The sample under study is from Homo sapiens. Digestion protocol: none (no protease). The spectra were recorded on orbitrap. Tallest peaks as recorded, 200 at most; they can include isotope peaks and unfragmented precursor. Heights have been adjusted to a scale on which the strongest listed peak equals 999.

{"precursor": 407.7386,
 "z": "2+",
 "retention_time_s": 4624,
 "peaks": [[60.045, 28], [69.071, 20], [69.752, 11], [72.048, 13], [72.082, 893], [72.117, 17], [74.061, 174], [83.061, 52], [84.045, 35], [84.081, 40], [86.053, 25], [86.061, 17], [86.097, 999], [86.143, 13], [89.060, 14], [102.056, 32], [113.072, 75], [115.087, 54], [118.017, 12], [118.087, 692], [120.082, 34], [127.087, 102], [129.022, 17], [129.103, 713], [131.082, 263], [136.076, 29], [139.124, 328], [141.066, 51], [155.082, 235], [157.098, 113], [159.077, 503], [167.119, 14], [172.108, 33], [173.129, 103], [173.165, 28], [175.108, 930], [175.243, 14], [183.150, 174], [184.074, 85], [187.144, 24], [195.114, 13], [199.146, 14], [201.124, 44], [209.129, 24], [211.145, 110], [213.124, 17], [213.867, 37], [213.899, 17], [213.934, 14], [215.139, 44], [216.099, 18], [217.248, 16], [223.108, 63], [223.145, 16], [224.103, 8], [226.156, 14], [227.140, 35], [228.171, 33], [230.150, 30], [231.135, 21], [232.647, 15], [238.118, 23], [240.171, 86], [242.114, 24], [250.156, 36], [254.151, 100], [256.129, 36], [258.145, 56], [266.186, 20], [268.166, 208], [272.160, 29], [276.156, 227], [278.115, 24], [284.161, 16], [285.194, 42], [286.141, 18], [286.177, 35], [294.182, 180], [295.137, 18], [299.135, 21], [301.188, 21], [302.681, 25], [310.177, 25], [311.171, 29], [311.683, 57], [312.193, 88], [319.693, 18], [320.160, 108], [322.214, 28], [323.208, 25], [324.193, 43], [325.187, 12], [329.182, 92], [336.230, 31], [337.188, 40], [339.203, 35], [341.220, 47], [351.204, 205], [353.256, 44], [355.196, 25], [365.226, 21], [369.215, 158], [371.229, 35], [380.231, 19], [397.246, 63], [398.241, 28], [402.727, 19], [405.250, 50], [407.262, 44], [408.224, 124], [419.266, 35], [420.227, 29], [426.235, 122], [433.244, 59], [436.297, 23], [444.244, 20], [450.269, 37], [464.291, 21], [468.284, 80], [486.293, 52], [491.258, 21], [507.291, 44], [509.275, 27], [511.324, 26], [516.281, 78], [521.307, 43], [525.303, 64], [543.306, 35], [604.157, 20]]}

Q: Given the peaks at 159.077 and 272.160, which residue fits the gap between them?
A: Gap: 113.083 | Match: leucine or isoleucine (L/I) | Residue mass: 113.084

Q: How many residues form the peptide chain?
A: 9 amino acid residues.

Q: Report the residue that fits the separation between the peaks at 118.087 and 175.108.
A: Gap: 57.021 | Match: glycine (G) | Residue mass: 57.021

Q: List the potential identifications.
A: ASIGPLTGV
Est. probability: 0.99

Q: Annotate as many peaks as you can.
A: y1+ at 118.09 | y2+ at 175.11 | y3+ at 276.16 | y5+ at 486.29 | b2+ at 159.08 | b3+ at 272.16 | b4+ at 329.18 | b5+ at 426.24 | y2-H2O+ at 157.10 | y3-H2O+ at 258.15 | y4-H2O+ at 371.23 | y5-H2O+ at 468.28 | y6-H2O+ at 525.30 | b2-H2O+ at 141.07 | b3-H2O+ at 254.15 | b4-H2O+ at 311.17 | b6-H2O+ at 521.31 | a2+ at 131.08 | a4+ at 301.19 | a5+ at 398.24 | int GP-CO at 127.09 | int GP at 155.08 | int SI-CO at 173.13 | int PL-CO at 183.15 | int LT-CO at 187.14 | int SI at 201.12 | int PL at 211.15 | int LT at 215.14 | int IGP at 268.17 | int PLT-H2O at 294.18 | int PLT at 312.19 | int SIGP at 355.20 | int GPLT at 369.22 | imm(S) at 60.05 | imm(V) at 72.08 | imm(T) at 74.06 | imm(L/I) at 86.10